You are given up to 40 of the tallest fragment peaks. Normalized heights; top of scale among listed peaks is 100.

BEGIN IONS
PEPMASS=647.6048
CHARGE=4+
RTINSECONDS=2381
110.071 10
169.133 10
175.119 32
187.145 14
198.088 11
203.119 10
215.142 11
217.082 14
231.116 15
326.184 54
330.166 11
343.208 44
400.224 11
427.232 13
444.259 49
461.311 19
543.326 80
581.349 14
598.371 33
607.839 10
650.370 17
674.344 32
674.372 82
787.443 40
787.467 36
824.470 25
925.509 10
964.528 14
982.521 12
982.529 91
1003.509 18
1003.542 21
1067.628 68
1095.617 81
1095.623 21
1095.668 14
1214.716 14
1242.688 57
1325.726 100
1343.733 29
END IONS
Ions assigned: [(175.12, "y1"), (343.21, "y3"), (444.26, "y4"), (543.33, "y5"), (674.37, "y6"), (787.44, "y7"), (1003.51, "y9"), (461.31, "b1"), (598.37, "b2"), (824.47, "b4"), (925.51, "b5"), (982.53, "b6"), (1095.62, "b7"), (1242.69, "b8"), (1343.73, "b9"), (326.18, "y3-NH3"), (427.23, "y4-NH3"), (581.35, "b2-NH3"), (964.53, "b6-H2O"), (1325.73, "b9-H2O"), (1067.63, "a7"), (203.12, "internal-MV-CO"), (217.08, "internal-SE"), (231.12, "internal-MV"), (330.17, "internal-SEL"), (110.07, "imm H")]
Assignment: [+304.2054]-RHPETGLFTLQSELMVTPAR
Assignment confidence: 0.99
Lower-ranked matches: none
Chemical formula: C107[13C]7H187N32[15N]O33S | Calculated mass: 2586.3895 Da | Share of listed intensity explained: 76% | Backbone bonds with an ion: 15 of 19 | Source protein: Ig-like domain-containing protein (AGER, A0ABI8A6S2) | Stretches of unproven order: P3-E4, L10-Q11, S12-E13, P18-A19

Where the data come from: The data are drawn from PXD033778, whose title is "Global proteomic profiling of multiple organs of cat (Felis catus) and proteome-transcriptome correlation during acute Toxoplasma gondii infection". Sample organism: Felis catus. Conditions of this sample: time: 7 days post-infection. Digestion was done with trypsin. Instrument used: TripleTOF 5600.